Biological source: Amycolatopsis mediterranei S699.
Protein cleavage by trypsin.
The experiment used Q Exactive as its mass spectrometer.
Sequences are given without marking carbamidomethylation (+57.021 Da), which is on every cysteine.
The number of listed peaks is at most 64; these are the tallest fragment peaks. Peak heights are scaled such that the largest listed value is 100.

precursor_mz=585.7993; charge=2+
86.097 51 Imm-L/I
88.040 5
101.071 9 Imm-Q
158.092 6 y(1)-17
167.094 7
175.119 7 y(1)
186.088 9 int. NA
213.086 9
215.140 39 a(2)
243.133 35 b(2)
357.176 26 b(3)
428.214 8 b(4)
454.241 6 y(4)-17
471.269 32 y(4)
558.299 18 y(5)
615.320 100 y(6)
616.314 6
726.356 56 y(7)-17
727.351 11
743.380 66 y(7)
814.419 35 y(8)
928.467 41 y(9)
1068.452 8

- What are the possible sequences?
  #1 LENAQGSPQAR, probability 0.99

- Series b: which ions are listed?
  b2, b3 and b4.